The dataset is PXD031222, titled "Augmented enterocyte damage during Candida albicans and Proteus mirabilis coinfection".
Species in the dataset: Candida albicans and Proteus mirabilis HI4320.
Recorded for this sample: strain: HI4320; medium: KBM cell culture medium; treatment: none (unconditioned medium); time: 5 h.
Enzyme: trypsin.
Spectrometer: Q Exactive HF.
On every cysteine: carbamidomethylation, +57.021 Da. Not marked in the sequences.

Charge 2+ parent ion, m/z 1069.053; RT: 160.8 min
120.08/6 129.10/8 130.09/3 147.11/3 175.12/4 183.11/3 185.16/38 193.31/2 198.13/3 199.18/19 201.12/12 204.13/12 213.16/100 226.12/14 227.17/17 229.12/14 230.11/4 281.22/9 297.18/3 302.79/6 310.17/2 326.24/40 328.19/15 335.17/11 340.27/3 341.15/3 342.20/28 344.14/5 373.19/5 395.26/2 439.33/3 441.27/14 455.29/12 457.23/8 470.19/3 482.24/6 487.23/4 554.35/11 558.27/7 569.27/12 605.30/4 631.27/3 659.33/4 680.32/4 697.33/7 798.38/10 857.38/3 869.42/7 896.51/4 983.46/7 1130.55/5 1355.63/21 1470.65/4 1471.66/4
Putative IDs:
- VLIIDIDPQFNATQSFMGK | 99%
Formula: C97H153N23O29S
Monoisotopic mass: 2136.0925 Da
Explained intensity: 83%
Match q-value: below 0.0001
Taxon: Proteus mirabilis
Precursor neutral mass: 2136.091 Da
Peak assignments: immonium F at 120.08, y1-H2O at 129.10, y1-NH3 at 130.09, y1 at 147.11, a2 at 185.16, internal-PQ-CO at 198.13, internal-LI-CO at 199.18, internal-ID-CO at 201.12, y2 at 204.13, b2 at 213.16, internal-PQ at 226.12, internal-LI at 227.17, internal-ID at 229.12, internal-TQ at 230.11, b3 at 326.24, y3 at 335.17, internal-IID at 342.20, internal-DID at 344.14, b4 at 439.33, internal-LIID at 455.29, internal-IDID at 457.23, y4 at 482.24, internal-PQFN at 487.23, b5 at 554.35, internal-PQFNA at 558.27, y5 at 569.27, y6-NH3 at 680.32, y6 at 697.33, y7 at 798.38, y8 at 869.42, y9 at 983.46, y12 at 1355.63, y13 at 1470.65, y13 iso1 at 1471.66